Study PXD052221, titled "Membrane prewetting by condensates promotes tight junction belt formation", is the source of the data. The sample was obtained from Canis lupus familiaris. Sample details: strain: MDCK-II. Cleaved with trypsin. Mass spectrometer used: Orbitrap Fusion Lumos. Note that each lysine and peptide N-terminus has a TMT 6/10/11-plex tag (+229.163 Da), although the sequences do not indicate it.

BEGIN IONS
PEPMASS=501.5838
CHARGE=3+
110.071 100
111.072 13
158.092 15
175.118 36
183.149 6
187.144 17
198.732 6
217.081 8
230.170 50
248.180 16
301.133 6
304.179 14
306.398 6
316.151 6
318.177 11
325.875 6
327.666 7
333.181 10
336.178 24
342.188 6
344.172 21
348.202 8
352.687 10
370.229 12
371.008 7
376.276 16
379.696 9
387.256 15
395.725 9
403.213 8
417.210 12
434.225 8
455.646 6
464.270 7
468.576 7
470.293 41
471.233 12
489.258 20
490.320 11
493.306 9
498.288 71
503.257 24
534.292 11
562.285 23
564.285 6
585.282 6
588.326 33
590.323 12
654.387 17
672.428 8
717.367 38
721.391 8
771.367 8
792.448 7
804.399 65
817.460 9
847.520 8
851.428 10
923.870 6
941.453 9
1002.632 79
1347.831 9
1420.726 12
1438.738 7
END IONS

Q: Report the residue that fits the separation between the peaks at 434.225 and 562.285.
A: The spacing comes out at 128.060. That corresponds to glutamine (Q), residue mass 128.059.

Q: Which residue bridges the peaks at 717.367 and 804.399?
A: The peaks are 87.032 apart, matching serine (S) with residue mass 87.032.

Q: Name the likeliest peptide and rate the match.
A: M[Oxidation]GQHSEVQWR
How sure: very strong, 99%

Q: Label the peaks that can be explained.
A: Imm-H at 110.07; y1-NH3 at 158.09; y1 at 175.12; tag ion at 230.17; int SEV at 316.15; y2-NH3 at 344.17; b2-CH4SO at 370.23; b2 at 434.23; y7^2+ at 471.23; y3 at 489.26; b3-CH4SO at 498.29; a3 at 534.29; b3 at 562.29; y4 at 588.33; y5 at 717.37; y6 at 804.40; y7 at 941.45